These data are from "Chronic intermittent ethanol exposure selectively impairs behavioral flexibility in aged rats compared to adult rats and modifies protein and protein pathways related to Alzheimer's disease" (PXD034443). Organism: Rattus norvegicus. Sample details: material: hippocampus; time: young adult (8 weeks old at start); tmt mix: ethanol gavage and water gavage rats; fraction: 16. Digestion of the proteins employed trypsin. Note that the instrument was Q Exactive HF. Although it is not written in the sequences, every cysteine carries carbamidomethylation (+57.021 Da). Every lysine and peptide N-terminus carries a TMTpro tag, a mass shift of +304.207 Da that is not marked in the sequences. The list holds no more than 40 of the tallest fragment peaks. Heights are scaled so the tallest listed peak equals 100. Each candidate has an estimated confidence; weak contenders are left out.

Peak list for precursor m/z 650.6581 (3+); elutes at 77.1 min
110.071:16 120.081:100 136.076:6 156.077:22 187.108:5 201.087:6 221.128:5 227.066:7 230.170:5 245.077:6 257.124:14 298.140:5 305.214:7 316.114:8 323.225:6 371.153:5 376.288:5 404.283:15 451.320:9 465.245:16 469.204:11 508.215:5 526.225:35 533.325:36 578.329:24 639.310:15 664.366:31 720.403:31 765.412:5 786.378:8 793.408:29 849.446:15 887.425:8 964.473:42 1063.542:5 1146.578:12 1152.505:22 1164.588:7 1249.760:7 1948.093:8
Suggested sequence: CLAAEDVTFIGPDTH, 0.99
Elemental formula: C79[13C]7H133N19[15N]2O28S
Calculated monoisotopic mass: 1948.9525 Da
Precursor error: -0.0 ppm
Matched intensity: 68%
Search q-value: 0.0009
Protein: Propionyl-CoA carboxylase alpha chain, mitochondrial (Pcca, P14882)
Protein's organism: Rattus norvegicus
Precursor neutral mass: 1948.952 Da
Order taken from the database: P12-D13
Fragment annotation:
H immonium	110.071
F immonium	120.081
y1	156.077
int(AE)	201.087
int(ED-H2O)	227.066
int(ED)	245.077
y2	257.124
intact tag	305.214
int(AED)	316.114
int(GPDT)	371.153
b1	465.245
y4	469.204
y5-H2O	508.215
y5	526.225
b2	578.329
y6	639.310
b4	720.403
y7	786.378
b5	849.446
y8	887.425
b6	964.473
b7	1063.542
b8-H2O	1146.578
b8	1164.588